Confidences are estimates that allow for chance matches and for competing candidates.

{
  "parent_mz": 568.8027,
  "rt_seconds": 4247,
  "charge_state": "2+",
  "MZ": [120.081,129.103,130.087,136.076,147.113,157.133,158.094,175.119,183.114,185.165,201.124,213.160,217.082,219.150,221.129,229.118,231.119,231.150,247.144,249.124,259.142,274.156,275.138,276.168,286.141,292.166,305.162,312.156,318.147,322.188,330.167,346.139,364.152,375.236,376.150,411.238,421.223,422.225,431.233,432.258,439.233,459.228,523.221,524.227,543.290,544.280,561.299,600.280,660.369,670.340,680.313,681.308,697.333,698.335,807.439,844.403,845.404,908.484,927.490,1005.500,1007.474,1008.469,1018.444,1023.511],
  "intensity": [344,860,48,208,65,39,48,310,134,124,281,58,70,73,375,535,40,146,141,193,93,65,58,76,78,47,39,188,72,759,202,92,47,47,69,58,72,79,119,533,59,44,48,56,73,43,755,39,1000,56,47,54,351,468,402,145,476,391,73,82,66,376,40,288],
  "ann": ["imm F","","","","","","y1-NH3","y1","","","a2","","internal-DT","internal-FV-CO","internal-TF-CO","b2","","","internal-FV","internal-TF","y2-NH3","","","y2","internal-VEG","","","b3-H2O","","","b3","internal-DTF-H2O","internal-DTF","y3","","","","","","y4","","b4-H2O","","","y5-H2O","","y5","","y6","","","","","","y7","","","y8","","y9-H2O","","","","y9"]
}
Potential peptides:
#1 LDTFVEGVTR	secure, 99%
Modifications: none | Elemental formula: C50H81N13O17 | Calculated mass: 1135.5873 Da | Precursor error: +3.1 ppm | Cleavages seen: 9 of 9 | Source protein: V-type proton ATPase subunit C (692828, Q2F673) | Residues: 60-69 | Residues whose order the peaks leave open: none

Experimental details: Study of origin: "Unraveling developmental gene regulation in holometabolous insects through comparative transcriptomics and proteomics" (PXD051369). Species sampled: Bombyx mori. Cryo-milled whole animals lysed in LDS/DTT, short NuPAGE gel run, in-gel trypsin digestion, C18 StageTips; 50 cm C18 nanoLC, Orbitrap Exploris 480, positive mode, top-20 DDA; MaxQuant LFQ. The sample: material: whole animal; time: egg, freshly laid (white); stage: egg. Digestion of the proteins employed trypsin. Instrument and fragmentation method: Orbitrap Exploris 480, HCD.